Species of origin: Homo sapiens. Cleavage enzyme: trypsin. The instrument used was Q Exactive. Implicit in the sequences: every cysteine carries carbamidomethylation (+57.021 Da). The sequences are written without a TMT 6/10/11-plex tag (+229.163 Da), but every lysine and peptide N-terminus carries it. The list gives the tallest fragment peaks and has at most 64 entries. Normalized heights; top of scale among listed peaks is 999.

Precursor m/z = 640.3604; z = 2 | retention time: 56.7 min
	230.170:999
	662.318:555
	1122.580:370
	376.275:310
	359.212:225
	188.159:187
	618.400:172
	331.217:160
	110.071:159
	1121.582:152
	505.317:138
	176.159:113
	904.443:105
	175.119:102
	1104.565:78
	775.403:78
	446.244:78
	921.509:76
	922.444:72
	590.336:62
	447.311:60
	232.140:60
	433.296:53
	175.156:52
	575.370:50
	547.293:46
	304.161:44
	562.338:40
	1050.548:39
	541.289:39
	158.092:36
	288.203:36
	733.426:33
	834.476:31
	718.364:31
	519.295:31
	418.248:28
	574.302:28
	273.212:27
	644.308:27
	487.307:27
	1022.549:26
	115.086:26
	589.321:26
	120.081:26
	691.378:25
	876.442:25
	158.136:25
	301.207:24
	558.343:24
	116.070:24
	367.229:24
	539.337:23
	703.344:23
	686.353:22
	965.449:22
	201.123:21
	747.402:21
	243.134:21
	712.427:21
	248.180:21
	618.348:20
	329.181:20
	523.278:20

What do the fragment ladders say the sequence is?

With a charge of 2+, the precursor at m/z 640.3604 amounts to 1278.706 Da as a neutral molecule.

Reading from the C-terminal end, the y series starts at water plus a proton (19.018):
y1 376.275: +357.257 = K(+229.16)
y2 505.317: +129.042 = E
y3 618.400: +113.083 = L/I
y4 733.426: +115.026 = D
y5 834.476: +101.050 = T
y6 921.509: +87.033 = S
Going from the last y ion to the whole peptide (MH+): 358.20 = E with the terminal +229.16

The b-ion series, read from the N-terminus, with a start of 1.007 (one proton):
b1 359.212: +358.205 = E with the terminal +229.16
b2 446.244: +87.032 = S
b3 547.293: +101.049 = T
b4 662.318: +115.025 = D
b5 775.403: +113.085 = L/I
b6 904.443: +129.040 = E
Taking water and the last b ion from MH+ leaves 357.26 = K(+229.16)

It matches ESTDIEK, which is 1278.707 Da by calculation. These steps cannot tell L from I.

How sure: high
Fragment annotation:
y1: 376.275
y2: 505.317
y3: 618.400
y4: 733.426
y5: 834.476
y6: 921.509
b1: 359.212
b2: 446.244
b3: 547.293
b4: 662.318
b5: 775.403
b6: 904.443
y2-H2O: 487.307
b4-H2O: 644.308
a1: 331.217
a2: 418.248
a3: 519.295
a5: 747.402
whole tag: 230.170